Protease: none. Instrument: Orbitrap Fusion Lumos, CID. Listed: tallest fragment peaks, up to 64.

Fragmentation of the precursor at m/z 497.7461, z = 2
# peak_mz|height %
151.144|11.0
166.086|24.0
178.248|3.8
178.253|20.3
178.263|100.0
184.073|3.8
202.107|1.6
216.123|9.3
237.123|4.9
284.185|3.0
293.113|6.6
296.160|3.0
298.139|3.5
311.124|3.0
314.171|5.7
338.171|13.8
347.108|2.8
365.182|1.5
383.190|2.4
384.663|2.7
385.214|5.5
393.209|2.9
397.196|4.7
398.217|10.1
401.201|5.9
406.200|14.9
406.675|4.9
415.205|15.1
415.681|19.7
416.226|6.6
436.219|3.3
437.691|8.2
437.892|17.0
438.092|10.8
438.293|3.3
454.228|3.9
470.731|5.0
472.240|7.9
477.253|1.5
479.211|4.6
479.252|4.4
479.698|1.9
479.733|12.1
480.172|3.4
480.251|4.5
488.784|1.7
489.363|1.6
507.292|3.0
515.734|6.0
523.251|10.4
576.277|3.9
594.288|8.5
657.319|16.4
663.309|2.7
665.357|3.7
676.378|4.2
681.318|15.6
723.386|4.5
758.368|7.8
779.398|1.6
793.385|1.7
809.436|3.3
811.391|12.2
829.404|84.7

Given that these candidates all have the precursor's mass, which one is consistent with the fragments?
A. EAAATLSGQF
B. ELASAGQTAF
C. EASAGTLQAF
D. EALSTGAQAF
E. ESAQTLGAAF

The answer is B.

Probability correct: 99%
Explained peaks: 166.086 is y1, 237.123 is y2, 338.171 is y3, 523.251 is y5, 594.288 is y6, 681.318 is y7, 314.171 is b3, 401.201 is b4, 472.240 is b5, 657.319 is b7, 758.368 is b8, 829.404 is b9, 576.277 is y6-18, 663.309 is y7-18, 296.160 is b3-18, 383.190 is b4-18, 454.228 is b5-18, 811.391 is b9-18